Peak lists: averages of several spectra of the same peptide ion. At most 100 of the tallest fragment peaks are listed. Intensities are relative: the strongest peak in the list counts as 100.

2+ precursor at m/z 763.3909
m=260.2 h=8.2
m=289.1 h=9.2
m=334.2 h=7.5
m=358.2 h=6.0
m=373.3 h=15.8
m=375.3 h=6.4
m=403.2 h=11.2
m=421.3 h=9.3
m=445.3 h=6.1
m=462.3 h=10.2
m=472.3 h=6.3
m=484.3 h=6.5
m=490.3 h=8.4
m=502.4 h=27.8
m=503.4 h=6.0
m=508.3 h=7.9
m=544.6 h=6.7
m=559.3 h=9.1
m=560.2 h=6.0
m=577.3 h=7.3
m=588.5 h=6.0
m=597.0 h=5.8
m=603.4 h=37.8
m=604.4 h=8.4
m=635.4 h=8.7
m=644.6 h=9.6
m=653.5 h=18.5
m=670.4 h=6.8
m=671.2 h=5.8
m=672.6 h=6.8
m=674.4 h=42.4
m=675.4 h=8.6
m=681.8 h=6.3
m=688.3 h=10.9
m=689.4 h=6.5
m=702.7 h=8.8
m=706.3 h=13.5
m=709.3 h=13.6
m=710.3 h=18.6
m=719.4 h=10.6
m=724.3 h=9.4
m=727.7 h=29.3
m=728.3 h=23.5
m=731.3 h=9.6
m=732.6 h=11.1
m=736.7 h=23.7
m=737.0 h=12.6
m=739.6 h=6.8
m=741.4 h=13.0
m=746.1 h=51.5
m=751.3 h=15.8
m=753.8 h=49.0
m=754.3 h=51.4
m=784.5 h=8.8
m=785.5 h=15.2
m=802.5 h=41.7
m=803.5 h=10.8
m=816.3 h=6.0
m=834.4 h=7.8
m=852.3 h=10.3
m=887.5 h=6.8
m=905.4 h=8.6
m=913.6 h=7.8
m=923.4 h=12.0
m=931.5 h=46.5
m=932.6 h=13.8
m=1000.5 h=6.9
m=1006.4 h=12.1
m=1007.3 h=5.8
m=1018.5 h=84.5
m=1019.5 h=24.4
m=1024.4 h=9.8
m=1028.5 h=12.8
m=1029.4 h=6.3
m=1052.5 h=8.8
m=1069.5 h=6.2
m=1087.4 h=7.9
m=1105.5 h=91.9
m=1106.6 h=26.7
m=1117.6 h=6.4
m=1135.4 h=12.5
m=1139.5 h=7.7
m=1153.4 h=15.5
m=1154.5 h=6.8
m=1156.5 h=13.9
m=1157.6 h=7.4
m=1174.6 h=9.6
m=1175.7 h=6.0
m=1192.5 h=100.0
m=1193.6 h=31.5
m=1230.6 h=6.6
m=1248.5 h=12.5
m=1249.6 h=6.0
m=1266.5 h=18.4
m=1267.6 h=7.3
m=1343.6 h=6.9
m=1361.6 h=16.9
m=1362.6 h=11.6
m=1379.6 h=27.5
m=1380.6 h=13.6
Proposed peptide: YGLSSSEQATEIIK - high
Modified residues: none
Formula: C66H108N16O25
Calculated mass: 1524.7672 Da
Bonds covered: 13 of 13
Protein match: Sulfite reductase [NADPH] subunit beta (sir1, Q1K9C2)
Species: Schizosaccharomyces pombe
Fragment assignments:
260.2: y2 +IK
373.3: y3 +I
502.4: y4 +E
603.4: y5 +T
674.4: y6 +A
802.5: y7 +Q
931.5: y8 +E
1018.5: y9 +S
1105.5: y10 +S
1192.5: y11 +S
597.0: y11++
653.5: y12++ +L
681.8: y13++ +G
334.2: b3 +YGL
421.3: b4 +S
508.3: b5 +S
724.3: b7 +SE
852.3: b8 +Q
923.4: b9 +A
1024.4: b10 +T
1153.4: b11 +E
1266.5: b12 +I
1379.6: b13 +I
484.3: y4-H2O
784.5: y7-H2O
785.5: y7-NH3
913.6: y8-H2O
1000.5: y9-H2O
1087.4: y10-H2O
1174.6: y11-H2O
403.2: b4-H2O
490.3: b5-H2O
577.3: b6-H2O
706.3: b7-H2O
834.4: b8-H2O
905.4: b9-H2O
1006.4: b10-H2O
1135.4: b11-H2O
1248.5: b12-H2O
1361.6: b13-H2O
754.3: parent-H2O++
503.4: y4 isotope
604.4: y5 isotope
675.4: y6 isotope
803.5: y7 isotope
932.6: y8 isotope
1019.5: y9 isotope
1106.6: y10 isotope
1154.5: b11 isotope
1193.6: y11 isotope
1267.6: b12 isotope
1380.6: b13 isotope

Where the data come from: Organism of origin: Schizosaccharomyces pombe. Peptides were fragmented with CID. Fragment masses are of low resolution, good to about 0.5 m/z.